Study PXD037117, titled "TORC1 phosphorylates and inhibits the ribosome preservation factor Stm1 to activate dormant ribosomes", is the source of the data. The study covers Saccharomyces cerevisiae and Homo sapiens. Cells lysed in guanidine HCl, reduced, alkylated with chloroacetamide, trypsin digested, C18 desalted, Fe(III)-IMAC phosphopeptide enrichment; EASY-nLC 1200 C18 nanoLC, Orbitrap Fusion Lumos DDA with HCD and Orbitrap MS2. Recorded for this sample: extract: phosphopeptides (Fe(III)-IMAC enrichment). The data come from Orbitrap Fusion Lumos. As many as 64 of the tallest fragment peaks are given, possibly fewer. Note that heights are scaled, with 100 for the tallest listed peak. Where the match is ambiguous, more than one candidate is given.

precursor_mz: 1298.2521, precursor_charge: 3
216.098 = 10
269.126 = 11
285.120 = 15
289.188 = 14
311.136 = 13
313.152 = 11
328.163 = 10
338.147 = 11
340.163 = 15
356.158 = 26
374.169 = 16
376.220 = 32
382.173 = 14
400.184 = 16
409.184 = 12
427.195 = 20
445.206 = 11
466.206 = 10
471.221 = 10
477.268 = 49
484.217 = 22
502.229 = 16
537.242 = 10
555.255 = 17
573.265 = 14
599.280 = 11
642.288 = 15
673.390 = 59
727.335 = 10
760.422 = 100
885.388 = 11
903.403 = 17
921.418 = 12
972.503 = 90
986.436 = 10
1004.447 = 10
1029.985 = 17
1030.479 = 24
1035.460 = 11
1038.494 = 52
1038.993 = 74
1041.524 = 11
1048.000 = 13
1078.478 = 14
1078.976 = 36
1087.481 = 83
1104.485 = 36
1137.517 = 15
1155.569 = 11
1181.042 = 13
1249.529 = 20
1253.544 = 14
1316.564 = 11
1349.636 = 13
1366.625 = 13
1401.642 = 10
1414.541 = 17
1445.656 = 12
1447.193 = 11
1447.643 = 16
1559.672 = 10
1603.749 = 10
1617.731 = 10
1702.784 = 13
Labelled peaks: no ion series assigned
Sequences that fit: unassigned